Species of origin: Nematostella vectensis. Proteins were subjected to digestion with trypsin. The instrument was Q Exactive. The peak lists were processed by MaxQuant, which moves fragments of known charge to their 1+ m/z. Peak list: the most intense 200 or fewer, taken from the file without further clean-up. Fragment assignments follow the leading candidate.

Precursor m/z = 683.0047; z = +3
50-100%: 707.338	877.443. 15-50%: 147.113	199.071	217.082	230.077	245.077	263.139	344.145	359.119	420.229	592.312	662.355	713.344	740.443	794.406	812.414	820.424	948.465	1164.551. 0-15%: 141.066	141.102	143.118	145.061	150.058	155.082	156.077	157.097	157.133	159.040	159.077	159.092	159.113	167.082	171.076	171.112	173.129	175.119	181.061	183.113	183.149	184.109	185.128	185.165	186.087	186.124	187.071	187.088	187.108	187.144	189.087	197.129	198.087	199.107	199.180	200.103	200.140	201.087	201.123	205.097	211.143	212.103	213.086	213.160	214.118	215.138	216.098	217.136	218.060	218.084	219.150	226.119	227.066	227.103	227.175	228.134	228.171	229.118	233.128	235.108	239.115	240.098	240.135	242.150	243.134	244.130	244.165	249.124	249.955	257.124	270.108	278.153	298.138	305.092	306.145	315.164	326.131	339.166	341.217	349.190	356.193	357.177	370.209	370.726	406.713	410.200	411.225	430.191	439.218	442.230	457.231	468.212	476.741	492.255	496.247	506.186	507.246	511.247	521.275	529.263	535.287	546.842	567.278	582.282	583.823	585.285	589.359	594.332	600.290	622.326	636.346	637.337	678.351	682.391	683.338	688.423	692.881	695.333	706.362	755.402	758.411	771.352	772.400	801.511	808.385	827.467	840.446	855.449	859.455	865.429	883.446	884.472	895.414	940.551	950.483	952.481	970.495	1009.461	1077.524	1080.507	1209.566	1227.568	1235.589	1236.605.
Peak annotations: y1 at 147.11, y2 at 278.15, y3 at 349.19, y4 at 420.23, y5 at 521.28, y6 at 592.31, y7 at 707.34, y8 at 820.42, y9 at 877.44, y11 at 1077.52, y12 at 1164.55, y13 at 1235.59, b2 at 245.08, b3 at 344.15, b4 at 457.23, b5 at 585.29, b6 at 713.34, b7 at 812.41, b8 at 883.45, b9 at 970.50, b12 at 1227.57, y19-H2O++ at 950.48, b2-H2O at 227.07, b3-H2O at 326.13, b5-H2O at 567.28, b6-H2O at 695.33, b7-H2O at 794.41, b8-H2O at 865.43, b9-H2O at 952.48, b12-H2O at 1209.57, a2 at 217.08, int AS-H2O at 141.07, int VA-CO at 143.12, int AS at 159.08, int VA at 171.11, int VL-CO at 185.17, int DA at 187.07, int QV-CO at 200.14, int EA at 201.09, int LD-CO at 201.12, int VL at 213.16, int ATA-H2O at 226.12, int QV at 228.13, int LD at 229.12, int LQ at 242.15, int ATA at 244.13, int QQ at 257.12, int ATAA at 315.16, int VLQ at 341.22, int QQV at 356.19, int AGLD at 357.18, int LQQ at 370.21, a2 iso1 at 218.08
Top hit: EDVLQQVASEAGLDATAAMK
Assignment confidence: 0.99
Mods: none
Calculated monoisotopic mass: 2045.9939 Da
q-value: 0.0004
From protein: DSBA-like thioredoxin domain-containing protein (NEMVEDRAFT_v1g232305, A7RV26)
Protein positions: 81-100
Organism: Nematostella vectensis
Neutral mass: 2045.992 Da
Stretches of unproven order: E1-D2, E10-A11